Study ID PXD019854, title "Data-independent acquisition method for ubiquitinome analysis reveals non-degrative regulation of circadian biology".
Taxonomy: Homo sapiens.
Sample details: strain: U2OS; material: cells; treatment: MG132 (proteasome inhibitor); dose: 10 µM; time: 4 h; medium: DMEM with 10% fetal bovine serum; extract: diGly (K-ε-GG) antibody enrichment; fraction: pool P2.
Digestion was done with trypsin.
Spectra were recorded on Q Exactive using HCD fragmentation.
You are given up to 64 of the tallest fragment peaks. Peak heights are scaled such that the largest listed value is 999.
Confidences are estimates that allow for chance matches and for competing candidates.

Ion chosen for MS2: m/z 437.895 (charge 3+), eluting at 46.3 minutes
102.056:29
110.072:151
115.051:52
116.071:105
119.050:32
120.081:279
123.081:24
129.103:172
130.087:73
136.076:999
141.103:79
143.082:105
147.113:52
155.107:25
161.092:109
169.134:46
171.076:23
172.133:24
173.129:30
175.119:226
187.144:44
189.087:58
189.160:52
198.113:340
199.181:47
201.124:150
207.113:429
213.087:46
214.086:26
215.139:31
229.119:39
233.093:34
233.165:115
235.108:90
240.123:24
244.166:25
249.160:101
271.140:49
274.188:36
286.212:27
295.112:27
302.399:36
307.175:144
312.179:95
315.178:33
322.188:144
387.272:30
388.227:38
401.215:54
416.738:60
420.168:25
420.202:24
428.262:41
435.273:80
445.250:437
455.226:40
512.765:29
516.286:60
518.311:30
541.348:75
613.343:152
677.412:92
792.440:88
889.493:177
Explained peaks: 175.119 (y1), 322.188 (y2), 435.273 (y3), 677.412 (y4), 792.440 (y5), 889.493 (y6), 445.250 (y6(2+)), 235.108 (b2), 207.113 (a2), 161.092 (int. ST-CO), 171.076 (int. ST-H2O), 189.087 (int. ST), 213.087 (int. PD), 455.226 (int. PDK(gg)), 120.081 (immonium F), 136.076 (immonium Y)
Sequence: AYSTPDK(gg)IFR [99%]
Calculated monoisotopic mass: 1310.6619 Da; Cleavages seen: 7 of 9; Order taken from the database: A1-Y2, S3-T4